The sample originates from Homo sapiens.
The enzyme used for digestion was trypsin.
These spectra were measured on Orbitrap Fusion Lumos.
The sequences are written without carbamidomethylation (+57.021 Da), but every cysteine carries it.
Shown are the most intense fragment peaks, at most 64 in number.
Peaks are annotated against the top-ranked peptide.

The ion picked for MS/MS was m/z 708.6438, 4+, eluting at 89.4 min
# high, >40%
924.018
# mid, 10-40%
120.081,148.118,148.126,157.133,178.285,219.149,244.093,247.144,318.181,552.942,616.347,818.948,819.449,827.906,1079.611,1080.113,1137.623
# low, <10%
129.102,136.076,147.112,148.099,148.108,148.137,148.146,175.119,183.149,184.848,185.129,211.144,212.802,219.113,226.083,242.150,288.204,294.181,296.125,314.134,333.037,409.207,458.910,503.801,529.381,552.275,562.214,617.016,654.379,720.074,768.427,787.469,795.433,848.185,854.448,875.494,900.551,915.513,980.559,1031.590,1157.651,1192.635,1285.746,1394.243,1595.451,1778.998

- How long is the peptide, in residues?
  24 residues.

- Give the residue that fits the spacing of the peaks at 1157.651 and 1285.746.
  Delta = 128.095; match: lysine (K) (residue mass 128.095).

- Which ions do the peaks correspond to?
  175.12: y1
288.20: y2
529.38: y4
787.47: y6
900.55: y7
1157.65: y9
1285.75: y10
768.43: y12++
818.95: y13++
875.49: y14++
924.02: y15++
616.35: y15+++
980.56: y16++
1079.61: y18++
720.07: y18+++
247.14: b2
318.18: b3
1192.64: y20-NH3++
854.45: b8-H2O
219.15: a2
157.13: int AI-CO
183.15: int LP-CO
185.13: int AI
211.14: int LP
219.11: int FA
242.15: int IQ
244.09: int QD
296.13: int DPT-H2O
314.13: int DPT
120.08: imm F
136.08: imm Y
819.45: y13++ iso1
1080.11: y18++ iso1

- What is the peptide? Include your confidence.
  VFAIQDPTLPLTSYKQELEELKIR
Conf.: 99%